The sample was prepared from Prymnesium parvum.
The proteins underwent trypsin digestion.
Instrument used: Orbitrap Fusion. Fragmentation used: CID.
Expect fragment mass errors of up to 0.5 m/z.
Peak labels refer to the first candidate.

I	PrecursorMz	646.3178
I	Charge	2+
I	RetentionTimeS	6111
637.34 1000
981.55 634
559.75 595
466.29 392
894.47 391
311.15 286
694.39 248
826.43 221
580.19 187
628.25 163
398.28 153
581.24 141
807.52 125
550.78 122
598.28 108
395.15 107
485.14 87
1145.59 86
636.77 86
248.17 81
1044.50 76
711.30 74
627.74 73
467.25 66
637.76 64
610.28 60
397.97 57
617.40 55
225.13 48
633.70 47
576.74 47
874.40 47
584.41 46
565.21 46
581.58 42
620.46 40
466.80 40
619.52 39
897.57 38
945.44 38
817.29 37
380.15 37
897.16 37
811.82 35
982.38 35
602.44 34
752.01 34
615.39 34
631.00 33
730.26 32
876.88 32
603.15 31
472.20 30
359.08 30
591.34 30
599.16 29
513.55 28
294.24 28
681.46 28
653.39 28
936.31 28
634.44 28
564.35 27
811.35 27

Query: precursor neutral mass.
By the relation M = (m/z − 1.00728) × 2, M is 1290.621 Da.

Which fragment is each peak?
248.17,y2
395.15,y3
466.29,y4
694.39,y6
807.52,y7
894.47,y8
981.55,y9
559.75,y10²⁺
311.15,b2
398.28,b3
485.14,b4
598.28,b5
711.30,b6
826.43,b7
897.57,b8
1044.50,b9
1145.59,b10
550.78,y10-H2O²⁺
380.15,b3-H2O
580.19,b5-H2O
637.34,precursor-H2O²⁺
599.16,b5 iso1
982.38,y9 iso1

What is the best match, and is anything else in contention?
(+42.01)-MHSSLLDAFTK
Match probability: 0.99
Other contenders: nothing close